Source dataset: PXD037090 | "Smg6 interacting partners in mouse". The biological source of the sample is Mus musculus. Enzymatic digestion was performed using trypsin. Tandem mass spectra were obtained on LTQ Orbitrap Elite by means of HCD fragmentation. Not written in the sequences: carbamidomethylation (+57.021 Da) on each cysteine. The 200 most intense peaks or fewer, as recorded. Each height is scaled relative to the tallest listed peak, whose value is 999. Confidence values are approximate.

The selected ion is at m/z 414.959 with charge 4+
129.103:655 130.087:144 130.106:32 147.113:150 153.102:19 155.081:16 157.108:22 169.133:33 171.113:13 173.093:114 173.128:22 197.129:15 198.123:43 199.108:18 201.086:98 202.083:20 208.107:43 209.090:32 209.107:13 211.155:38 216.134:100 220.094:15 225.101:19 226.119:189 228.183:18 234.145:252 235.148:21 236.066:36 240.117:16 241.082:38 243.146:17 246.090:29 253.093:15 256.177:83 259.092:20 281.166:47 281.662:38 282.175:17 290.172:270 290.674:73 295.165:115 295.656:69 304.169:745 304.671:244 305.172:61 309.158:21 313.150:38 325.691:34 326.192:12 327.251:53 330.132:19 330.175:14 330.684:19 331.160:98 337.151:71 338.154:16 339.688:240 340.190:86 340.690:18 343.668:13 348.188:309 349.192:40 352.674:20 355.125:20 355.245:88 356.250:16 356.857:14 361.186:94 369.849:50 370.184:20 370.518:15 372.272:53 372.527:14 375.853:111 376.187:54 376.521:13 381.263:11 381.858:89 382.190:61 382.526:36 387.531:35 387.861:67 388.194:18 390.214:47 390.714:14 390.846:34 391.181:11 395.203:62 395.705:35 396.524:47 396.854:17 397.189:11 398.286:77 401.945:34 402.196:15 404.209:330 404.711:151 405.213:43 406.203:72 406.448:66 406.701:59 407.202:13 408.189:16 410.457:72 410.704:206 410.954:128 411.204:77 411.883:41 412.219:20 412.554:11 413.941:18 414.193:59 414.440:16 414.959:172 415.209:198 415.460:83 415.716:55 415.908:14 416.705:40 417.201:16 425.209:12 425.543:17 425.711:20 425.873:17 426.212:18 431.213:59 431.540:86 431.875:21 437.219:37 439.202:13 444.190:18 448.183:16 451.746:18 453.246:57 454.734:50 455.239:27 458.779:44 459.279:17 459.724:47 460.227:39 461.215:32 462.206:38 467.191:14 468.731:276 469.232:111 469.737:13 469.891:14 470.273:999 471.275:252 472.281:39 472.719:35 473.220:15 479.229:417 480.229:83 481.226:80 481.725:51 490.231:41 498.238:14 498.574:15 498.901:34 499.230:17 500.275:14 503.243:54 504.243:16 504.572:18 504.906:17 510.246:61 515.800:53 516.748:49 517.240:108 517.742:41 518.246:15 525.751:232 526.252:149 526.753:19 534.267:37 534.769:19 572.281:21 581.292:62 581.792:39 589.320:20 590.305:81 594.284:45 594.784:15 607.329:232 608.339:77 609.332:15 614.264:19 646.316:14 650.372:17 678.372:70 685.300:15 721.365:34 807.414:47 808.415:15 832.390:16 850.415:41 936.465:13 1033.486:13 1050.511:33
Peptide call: RVVDHAEENKMNSK, probability 0.99
PTMs: none
Formula: C67H113N23O24S
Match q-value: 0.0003
Protein: Rho GTPase-activating protein 29 (Arhgap29, Q8CGF1)
Protein positions: 829-842
Taxon: Mus musculus
Observed mass: 1655.807 Da
Assigned peaks: 129.10 y1-H2O | 130.09 y1-NH3 | 130.11 y1-H2O iso1 | 147.11 y1 | 173.09 internal-AE-CO | 201.09 internal-AE | 202.08 internal-NS | 216.13 y2-H2O | 228.18 a2 | 234.15 y2 | 235.15 y2 iso1 | 240.12 y4^2 | 241.08 internal-EE-H2O | 243.15 internal-NK | 246.09 internal-MN | 253.09 internal-DH | 256.18 b2 | 259.09 internal-EE | 295.17 b5-H2O^2 | 295.66 b5-NH3^2 | 304.17 b5^2 | 304.67 b5^2 iso1 | 305.17 b5^2 iso2 | 327.25 a3 | 330.13 internal-AEE | 330.18 y3-H2O | 330.68 b6-H2O^2 | 331.16 y3-NH3 | 339.69 b6^2 | 340.19 b6^2 iso1 | 340.69 b6^2 iso2 | 348.19 y3 | 349.19 y3 iso1 | 352.67 y6-NH3^2 | 355.25 b3 | 356.25 b3 iso1 | 361.19 y6^2 | 395.20 b7-H2O^2 | 395.71 b7-H2O^2 iso1 | 396.52 y10^3 | 404.21 b7^2 | 404.71 b7^2 iso1 | 405.21 b7^2 iso2 | 410.46 parent-H2O^4 | 410.70 parent-NH3^4 | 410.95 parent-NH3^4 iso1 | 411.20 parent-NH3^4 iso2 | 414.96 parent^4 | 415.21 parent^4 iso1 | 415.46 parent^4 iso2 | 416.71 y7-H2O^2 | 417.20 y7-NH3^2 | 425.71 y7^2 | 426.21 y7^2 iso1 | 437.22 b11^3 | 453.25 b4-NH3 | 459.72 b8-H2O^2 | 460.23 b8-H2O^2 iso1 | 461.22 y4-H2O | 462.21 y4-NH3 | 467.19 internal-HAEE | 468.73 b8^2 | 469.23 b8^2 iso1 | 469.74 b8^2 iso2 | 470.27 b4 | 471.28 b4 iso1 | 472.28 b4 iso2 | 479.23 y4 | 480.23 y4 iso1 | 481.23 y8-H2O^2 | 481.73 y8-H2O^2 iso1 | 490.23 y8^2 | 516.75 b9-H2O^2 | 517.24 b9-NH3^2 | 517.74 b9-NH3^2 iso1 | 518.25 b9-NH3^2 iso2 | 525.75 b9^2 | 526.25 b9^2 iso1 | 526.75 b9^2 iso2 | 581.29 b10-NH3^2 | 581.79 b10-NH3^2 iso1 | 589.32 b5-H2O | 590.31 b5-NH3 | 594.28 y10^2 | 594.78 y10^2 iso1 | 607.33 b5 | 646.32 b11-H2O^2 | 650.37 a6 | 678.37 b6 | 721.37 y6 | 807.41 b7 | 808.42 b7 iso1 | 832.39 y7-H2O | 850.42 y7 | 936.47 b8 | 1033.49 b9-NH3 | 1050.51 b9